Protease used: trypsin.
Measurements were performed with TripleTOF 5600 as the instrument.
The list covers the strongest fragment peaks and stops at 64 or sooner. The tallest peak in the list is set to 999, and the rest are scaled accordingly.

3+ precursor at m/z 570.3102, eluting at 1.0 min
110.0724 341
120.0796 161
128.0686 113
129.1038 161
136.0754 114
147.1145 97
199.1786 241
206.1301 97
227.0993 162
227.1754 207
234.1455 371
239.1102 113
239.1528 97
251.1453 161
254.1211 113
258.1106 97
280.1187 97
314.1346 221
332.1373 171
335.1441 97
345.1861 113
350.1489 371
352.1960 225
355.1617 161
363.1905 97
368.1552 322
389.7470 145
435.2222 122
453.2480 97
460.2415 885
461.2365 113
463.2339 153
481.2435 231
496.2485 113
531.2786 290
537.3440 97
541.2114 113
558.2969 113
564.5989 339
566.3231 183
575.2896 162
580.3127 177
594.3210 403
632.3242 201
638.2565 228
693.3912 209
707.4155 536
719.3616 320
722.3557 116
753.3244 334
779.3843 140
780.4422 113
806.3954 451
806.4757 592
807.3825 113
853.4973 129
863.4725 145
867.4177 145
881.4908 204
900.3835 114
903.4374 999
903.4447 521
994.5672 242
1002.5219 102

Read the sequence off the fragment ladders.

Converting the precursor at m/z 570.3102 (3+) to neutral mass gives 1707.909 Da.

We read the y series from the C-terminus, starting from water plus a proton (19.018):
y1 147.1145: +128.0967 = K
y2 234.1455: +87.0310 = S
y3 363.1905: +129.0450 = E
y4 460.2415: +97.0510 = P
y5 531.2786: +71.0371 = A
y6 632.3242: +101.0456 = T
y7 719.3616: +87.0374 = S
y8 806.3954: +87.0338 = S
y9 903.4447: +97.0493 = P
y10 1002.5219: +99.0772 = V
Final y -> MH+: 706.39 = a gap that this step does not resolve

b series, N-terminal residue first, counted from a proton (1.007):
b2 227.1754: +226.1681 = maybe L/I + L/I
b? 594.3210: +367.1456 = a gap that this step does not resolve
b? 707.4155: +113.0945 = L/I
b? 806.4757: +99.0602 = V

Sequence with mass gaps: [226.1681 Da][367.1456 Da]LVPSSTAPESK. Leu and Ile weigh the same, so both are written L.

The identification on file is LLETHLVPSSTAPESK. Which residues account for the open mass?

The gap of 226.1681 is LL, calculated 226.168.
The gap of 367.1456 is ETH, calculated 367.149.
Total: 1707.904 Da calculated, 1707.909 Da from the precursor.

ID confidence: confident, 99%
Identified fragments: imm(H) at 110.0724 | y1-H2O at 129.1038 | y1 at 147.1145 | a2 at 199.1786 | b2 at 227.1754 | y2 at 234.1455 | internal PES at 314.1346 | internal ETH-H2O at 350.1489 | internal THL at 352.1960 | y3 at 363.1905 | internal ETH at 368.1552 | y4 at 460.2415 | internal LETH at 481.2435 | y5 at 531.2786 | y11^2 at 558.2969 | b5 at 594.3210 | y6 at 632.3242 | b6 at 707.4155 | y7 at 719.3616 | y8 at 806.3954 | b7 at 806.4757 | y9 at 903.4447 | y10 at 1002.5219